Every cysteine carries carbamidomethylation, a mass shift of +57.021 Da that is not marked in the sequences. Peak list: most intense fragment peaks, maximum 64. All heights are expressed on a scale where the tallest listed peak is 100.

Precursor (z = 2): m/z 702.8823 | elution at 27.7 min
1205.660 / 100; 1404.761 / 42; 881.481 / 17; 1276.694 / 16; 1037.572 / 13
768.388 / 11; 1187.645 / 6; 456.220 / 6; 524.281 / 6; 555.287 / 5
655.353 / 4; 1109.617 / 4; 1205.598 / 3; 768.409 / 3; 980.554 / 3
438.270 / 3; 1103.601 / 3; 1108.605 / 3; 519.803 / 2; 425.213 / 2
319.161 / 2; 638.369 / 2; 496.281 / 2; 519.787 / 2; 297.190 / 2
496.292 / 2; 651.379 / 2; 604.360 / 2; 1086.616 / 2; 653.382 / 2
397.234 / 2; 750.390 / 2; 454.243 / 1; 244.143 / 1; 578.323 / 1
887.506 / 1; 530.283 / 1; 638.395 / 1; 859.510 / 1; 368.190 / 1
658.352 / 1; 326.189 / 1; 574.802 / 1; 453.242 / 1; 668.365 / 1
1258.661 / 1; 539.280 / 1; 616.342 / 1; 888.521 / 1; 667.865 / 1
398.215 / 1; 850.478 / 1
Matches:
#1 AGAPAGVLNVVHGDK [99%]
Modified residues: none | Chemical formula: C61H101N19O19 | Calculated mass: 1403.7521 Da | Precursor error: -1.5 ppm | Backbone bonds with an ion: 11 of 14 | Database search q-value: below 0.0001 | Source protein: methylmalonate-semialdehyde dehydrogenase (CoA acylating) (CCNA_02357, A0A0H3CA89) | Residues: 192-206 | Organism: Caulobacter vibrioides | Neutral mass: 1403.750 Da | Order taken from the database: A1-G2, N9-V10, G13-D14
Fragment assignments:
319.161 y_3
368.190 b_5
425.213 b_6
438.270 internal PAGVL
456.220 y_4
524.281 b_7
555.287 y_5
658.352 y_14-H2O 2+
750.390 y_7-H2O
768.409 y_7
850.478 b_10
881.481 y_8
980.554 y_9
1037.572 y_10
1086.616 b_12
1108.605 y_11
1187.645 y_12-H2O
1205.660 y_12
1258.661 b_14
1276.694 y_13
1404.761 p

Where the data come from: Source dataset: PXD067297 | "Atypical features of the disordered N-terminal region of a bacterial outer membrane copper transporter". Material from Caulobacter vibrioides NA1000 was analysed. Recorded for this sample: strain: NA1000; medium: PYE. Enzymatic digestion was performed using trypsin. Acquisition instrument: timsTOF Pro.